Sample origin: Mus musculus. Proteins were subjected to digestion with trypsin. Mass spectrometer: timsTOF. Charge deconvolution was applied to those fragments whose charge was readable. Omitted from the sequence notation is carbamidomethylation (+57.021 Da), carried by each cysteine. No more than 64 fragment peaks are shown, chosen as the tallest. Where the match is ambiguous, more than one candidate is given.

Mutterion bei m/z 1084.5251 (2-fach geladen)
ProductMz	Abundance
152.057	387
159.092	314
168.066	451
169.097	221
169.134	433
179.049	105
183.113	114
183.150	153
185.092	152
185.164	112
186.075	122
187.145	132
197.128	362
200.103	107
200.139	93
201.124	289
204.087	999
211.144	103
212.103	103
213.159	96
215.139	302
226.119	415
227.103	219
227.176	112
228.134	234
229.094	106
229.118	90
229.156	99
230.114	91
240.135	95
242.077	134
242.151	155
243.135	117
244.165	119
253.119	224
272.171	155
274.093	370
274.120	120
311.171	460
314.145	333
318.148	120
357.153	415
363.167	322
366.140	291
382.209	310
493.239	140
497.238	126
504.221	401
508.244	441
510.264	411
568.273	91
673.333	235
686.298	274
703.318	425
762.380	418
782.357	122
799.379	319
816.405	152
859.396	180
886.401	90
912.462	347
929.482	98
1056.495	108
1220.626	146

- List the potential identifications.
  NNQFQALLQYADPVNAQYA (99%)

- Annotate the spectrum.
  229.094 is b2; 253.119 is y2; 311.171 is int(PVN); 314.145 is int(NAQ); 357.153 is b3; 363.167 is y3-H2O; 382.209 is int(PVNA); 504.221 is b4; 673.333 is int(PVNAQY); 686.298 is b6-NH3; 703.318 is b6; 762.380 is y7; 799.379 is b7-NH3; 816.405 is b7; 859.396 is y8-H2O; 912.462 is b8-NH3; 929.482 is b8

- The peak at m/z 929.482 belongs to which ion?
  Peak m/z 929.482 -> b8: the first 8 residues (NNQFQALL), charge 1+.

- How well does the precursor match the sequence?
  Error in ppm: +1.0 (calculated m/z 1084.5240).